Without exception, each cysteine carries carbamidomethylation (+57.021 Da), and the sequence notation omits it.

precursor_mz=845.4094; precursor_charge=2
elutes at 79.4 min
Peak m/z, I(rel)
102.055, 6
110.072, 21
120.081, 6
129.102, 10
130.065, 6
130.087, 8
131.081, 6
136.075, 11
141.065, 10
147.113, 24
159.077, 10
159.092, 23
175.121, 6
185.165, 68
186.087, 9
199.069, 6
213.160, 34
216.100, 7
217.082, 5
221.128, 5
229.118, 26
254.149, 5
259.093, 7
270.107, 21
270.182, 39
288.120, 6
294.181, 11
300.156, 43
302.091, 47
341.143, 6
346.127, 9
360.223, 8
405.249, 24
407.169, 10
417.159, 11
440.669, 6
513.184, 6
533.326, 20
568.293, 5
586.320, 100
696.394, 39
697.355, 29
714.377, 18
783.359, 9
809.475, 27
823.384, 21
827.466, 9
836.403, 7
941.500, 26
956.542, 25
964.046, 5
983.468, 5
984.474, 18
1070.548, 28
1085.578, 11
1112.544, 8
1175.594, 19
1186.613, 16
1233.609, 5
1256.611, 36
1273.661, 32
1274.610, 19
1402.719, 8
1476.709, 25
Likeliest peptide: ASEESTEFIYSTVVK [probable]
Calculated mass: 1688.8145 Da | Mass error: -6.1 ppm | Bonds covered: 10 of 14 | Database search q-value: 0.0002 | Measured neutral mass: 1688.804 Da
Peaks accounted for: y1 at 147.113 | y5 at 533.326 | y6 at 696.394 | y7 at 809.475 | y7++ at 405.249 | y8 at 956.542 | y9 at 1085.578 | y10 at 1186.613 | y11 at 1273.661 | y12 at 1402.719 | b2 at 159.077 | b3 at 288.120 | b4 at 417.159 | y1-H2O at 129.102 | y1-NH3 at 130.087 | b2-H2O at 141.065 | b3-H2O at 270.107 | a2 at 131.081 | parent-H2O++ at 836.403 | internal-SEE at 346.127 | imm E at 102.055 | imm F at 120.081 | imm Y at 136.075
Another precursor seems to contribute: VIGYWENIQPENVK [z=2] - b2 at 213.160 | b3 at 270.182 | y3 at 360.223 | y5 at 586.320 | y6 at 714.377 | y8 at 941.500 | y9 at 1070.548 | y12 at 1476.709

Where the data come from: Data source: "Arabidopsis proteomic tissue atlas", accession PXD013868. The biological material was derived from Arabidopsis thaliana. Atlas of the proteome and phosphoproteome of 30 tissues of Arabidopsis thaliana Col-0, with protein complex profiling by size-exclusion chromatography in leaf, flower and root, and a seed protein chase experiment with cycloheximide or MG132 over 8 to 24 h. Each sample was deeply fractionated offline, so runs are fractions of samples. Sample details: strain: Columbia-0; genotype: wild type. Protein digestion was performed with trypsin. Instrument: Q Exactive HF, HCD.